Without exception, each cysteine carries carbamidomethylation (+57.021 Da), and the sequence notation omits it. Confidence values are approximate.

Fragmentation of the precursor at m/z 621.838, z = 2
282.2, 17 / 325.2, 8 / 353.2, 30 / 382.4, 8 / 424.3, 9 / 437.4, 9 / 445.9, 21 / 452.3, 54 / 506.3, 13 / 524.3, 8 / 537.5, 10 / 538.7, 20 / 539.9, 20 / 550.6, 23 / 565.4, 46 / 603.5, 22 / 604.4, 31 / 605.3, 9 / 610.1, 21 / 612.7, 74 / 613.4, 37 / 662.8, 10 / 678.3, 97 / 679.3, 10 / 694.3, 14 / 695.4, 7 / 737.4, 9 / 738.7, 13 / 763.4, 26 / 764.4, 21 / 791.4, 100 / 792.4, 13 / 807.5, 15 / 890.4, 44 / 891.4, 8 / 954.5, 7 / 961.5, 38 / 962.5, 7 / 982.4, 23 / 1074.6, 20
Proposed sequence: PAIAVIGDQSSGK (confidence 0.99)
Modifications: none; Elemental formula: C53H91N15O19; Neutral mass: 1241.661 Da; Peptide ends: one end was not made by the enzyme; Order not fixed by the main ion series: P1-A2, G7-D8, Q9-K13
Assigned peaks: y5 = 506.3; y7 = 678.3; y8 = 791.4; y9 = 890.4; y9 2+ = 445.9; y10 = 961.5; y11 = 1074.6; b3 = 282.2; b4 = 353.2; b5 = 452.3; b6 = 565.4; b8 = 737.4; b7-H2O = 604.4; a4 = 325.2; a5 = 424.3; precursor-H2O 2+ = 612.7; b7-H2O isotope = 605.3; y7 isotope = 679.3; y8 isotope = 792.4; y9 isotope = 891.4; y10 isotope = 962.5

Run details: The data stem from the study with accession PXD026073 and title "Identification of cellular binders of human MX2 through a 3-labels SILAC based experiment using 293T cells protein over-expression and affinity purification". Organism: Homo sapiens. Experimental condition: strain: 293T; material: cell lysate; extract: streptavidin affinity purification. Cleavage enzyme: trypsin. Spectra were acquired on LTQ Orbitrap Velos. Expect fragment mass errors of up to 0.5 m/z.